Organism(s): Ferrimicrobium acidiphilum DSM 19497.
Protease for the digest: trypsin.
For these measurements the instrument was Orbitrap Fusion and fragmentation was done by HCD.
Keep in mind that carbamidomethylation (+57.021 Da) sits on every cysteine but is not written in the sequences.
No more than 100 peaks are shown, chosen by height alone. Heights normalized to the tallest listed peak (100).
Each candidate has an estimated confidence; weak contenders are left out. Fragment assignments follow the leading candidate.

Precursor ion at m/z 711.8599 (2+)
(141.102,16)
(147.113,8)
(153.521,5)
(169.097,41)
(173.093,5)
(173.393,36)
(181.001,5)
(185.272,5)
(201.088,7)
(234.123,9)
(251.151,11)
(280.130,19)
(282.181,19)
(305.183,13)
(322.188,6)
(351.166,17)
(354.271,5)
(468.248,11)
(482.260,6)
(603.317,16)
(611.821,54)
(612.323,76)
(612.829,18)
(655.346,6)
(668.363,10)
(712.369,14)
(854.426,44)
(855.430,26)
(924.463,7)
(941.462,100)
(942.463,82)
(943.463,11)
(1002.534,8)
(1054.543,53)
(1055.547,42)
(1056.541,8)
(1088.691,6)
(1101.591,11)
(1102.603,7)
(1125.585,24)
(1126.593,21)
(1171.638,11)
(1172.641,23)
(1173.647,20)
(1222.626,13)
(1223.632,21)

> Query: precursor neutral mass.
1421.705 Da [(m/z − 1.00728) × 2].

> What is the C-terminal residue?
Lysine [K].

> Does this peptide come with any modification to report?
Yes. The peptide carries the following: deamidation on Q1 and deamidation on Q8.

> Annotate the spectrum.
141.102 internal-AP-CO
147.113 y1+
169.097 internal-AP
173.093 a2+
201.088 b2+
280.130 b3-H2O+
282.181 internal-PAL
305.183 y3+
351.166 b4-H2O+
468.248 y4+
482.260 b5+
611.821 y12++
612.323 y12++ 13C
612.829 y12++ 13C2
668.363 y6+
854.426 y8+
855.430 y8+ 13C
941.462 y9+
942.463 y9+ 13C
943.463 y9+ 13C2
1054.543 y10+
1055.547 y10+ 13C
1125.585 y11+
1126.593 y11+ 13C
1222.626 y12+

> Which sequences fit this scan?
Q(+0.98)APALSGQ(+0.98)SLYSAK 0.98

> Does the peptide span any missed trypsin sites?
There are none.

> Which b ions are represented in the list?
b2 and b5.